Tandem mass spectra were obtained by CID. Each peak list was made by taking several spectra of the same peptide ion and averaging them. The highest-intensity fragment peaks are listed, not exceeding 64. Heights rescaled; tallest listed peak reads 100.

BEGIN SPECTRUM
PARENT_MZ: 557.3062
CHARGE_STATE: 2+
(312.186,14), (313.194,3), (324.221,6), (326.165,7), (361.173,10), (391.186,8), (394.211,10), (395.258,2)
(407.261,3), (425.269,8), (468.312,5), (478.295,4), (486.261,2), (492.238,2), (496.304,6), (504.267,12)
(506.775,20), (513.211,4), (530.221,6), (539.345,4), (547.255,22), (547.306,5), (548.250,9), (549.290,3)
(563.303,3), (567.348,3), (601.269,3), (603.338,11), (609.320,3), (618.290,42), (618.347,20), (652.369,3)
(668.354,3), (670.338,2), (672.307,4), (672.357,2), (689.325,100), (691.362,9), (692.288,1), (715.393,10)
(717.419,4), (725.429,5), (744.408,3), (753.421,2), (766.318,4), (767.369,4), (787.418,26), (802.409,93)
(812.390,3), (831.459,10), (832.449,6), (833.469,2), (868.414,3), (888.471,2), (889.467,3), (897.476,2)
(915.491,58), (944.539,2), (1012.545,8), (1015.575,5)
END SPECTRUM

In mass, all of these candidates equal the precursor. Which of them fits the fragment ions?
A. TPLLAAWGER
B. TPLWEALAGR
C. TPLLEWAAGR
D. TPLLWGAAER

TPLLAAWGER, listed as A.

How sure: high
Peak annotations:
- b3, 312.186
- b3+i, 313.194
- internal PLL, 324.221
- y3, 361.173
- internal PLLA, 395.258
- b4-18, 407.261
- b4, 425.269
- a5, 468.312
- b5-18, 478.295
- b5, 496.304
- y9(2+), 506.775
- y4-17, 530.221
- a6, 539.345
- y4, 547.255
- y4+i, 548.250
- b6, 567.348
- y5-17, 601.269
- y5, 618.290
- internal PLLAAW, 652.369
- y6-17, 672.307
- y6, 689.325
- a7, 725.429
- b7, 753.421
- y7, 802.409
- y8-18, 897.476
- y8, 915.491
- y9, 1012.545